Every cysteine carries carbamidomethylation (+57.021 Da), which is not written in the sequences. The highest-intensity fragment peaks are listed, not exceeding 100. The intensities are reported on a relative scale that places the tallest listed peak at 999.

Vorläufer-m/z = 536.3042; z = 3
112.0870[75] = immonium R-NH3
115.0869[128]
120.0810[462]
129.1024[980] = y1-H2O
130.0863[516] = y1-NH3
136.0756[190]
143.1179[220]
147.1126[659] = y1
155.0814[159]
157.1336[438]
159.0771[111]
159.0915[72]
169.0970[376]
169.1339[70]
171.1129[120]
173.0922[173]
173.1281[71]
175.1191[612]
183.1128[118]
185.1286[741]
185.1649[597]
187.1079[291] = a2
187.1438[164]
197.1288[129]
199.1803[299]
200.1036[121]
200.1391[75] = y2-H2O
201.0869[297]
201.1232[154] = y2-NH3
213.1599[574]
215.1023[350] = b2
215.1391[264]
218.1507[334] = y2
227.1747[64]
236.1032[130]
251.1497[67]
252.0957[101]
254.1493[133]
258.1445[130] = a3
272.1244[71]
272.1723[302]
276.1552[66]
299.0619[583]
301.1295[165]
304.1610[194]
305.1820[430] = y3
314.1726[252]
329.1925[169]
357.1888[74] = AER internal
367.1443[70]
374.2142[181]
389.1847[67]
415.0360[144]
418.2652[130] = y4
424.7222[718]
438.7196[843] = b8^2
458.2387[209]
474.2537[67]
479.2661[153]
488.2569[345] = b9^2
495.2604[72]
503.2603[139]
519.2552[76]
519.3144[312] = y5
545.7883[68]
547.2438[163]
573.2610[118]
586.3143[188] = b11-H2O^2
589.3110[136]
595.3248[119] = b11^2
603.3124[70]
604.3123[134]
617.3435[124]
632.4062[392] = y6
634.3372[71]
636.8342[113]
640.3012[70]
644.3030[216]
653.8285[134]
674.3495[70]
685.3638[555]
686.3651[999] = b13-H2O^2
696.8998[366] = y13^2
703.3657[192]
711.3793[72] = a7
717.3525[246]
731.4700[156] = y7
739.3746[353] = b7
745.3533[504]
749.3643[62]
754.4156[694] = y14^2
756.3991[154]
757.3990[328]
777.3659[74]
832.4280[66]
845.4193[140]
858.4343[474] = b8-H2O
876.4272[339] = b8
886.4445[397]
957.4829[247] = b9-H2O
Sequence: VDAERPAHVLTLSAK
Match probability: 99%
Theoretical neutral mass: 1605.8839 Da | Bonds covered: 10 of 14 | Species: Myxococcus xanthus | Neutral mass: 1605.891 Da

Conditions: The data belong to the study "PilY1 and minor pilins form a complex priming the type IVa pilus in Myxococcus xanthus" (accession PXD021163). Material from Myxococcus xanthus DK 1622 was analysed. Experimental condition: strain: DK1622 derivative. Enzymatic digestion was performed using trypsin. The data come from Q Exactive.